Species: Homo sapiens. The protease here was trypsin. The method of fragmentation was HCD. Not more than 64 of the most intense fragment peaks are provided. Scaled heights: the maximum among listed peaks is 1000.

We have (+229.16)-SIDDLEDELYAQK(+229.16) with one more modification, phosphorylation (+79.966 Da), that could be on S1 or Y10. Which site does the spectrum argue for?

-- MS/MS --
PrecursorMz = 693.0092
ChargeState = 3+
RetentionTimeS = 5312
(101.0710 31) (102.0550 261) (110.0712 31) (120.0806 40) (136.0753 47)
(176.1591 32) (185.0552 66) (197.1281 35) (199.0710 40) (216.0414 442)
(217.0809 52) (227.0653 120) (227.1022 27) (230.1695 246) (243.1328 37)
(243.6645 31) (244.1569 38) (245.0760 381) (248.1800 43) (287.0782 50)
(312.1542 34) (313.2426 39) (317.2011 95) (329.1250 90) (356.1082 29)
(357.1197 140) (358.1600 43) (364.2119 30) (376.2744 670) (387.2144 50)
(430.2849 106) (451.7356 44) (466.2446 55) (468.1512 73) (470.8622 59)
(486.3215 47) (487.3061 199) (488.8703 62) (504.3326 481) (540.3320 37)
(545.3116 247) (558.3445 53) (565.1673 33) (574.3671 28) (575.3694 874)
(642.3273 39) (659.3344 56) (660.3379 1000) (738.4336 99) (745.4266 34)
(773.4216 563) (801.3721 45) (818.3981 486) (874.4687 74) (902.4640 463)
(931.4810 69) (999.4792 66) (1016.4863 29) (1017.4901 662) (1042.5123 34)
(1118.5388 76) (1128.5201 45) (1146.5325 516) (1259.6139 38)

Compatible with b5 at 773.4216, b7 at 1017.4901 and b8 at 1146.5325: Y10. Not compatible: S1. The modification is located at Y10, i.e. (+229.16)-SIDDLEDELY(+79.97)AQK(+229.16).

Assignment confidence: 99%
Ions assigned: 101.0710 [Imm-Q] | 102.0550 [Imm-E] | 136.0753 [Imm-Y] | 216.0414 [Imm-Y(ph)] | 217.0809 [ED-CO internal] | 227.0653 [ED-H2O internal] | 230.1695 [tag ion] | 243.1328 [LE internal] | 244.1569 [y2-NH3(2+)] | 245.0760 [ED internal] | 317.2011 [b1] | 329.1250 [LY(+79.97)-CO internal] | 357.1197 [LY(+79.97) internal] | 358.1600 [DLE internal] | 376.2744 [y1] | 430.2849 [b2] | 466.2446 [y5(2+)] | 486.3215 [y2-H2O] | 487.3061 [y2-NH3] | 504.3326 [y2] | 545.3116 [b3] | 558.3445 [y3-NH3] | 575.3694 [y3] | 642.3273 [b4-H2O] | 660.3379 [b4] | 745.4266 [a5] | 773.4216 [b5] | 801.3721 [y4-NH3] | 818.3981 [y4] | 874.4687 [a6] | 902.4640 [b6] | 931.4810 [y5] | 999.4792 [b7-H2O] | 1017.4901 [b7] | 1042.5123 [y6-H2O] | 1118.5388 [a8] | 1128.5201 [b8-H2O] | 1146.5325 [b8] | 1259.6139 [b9]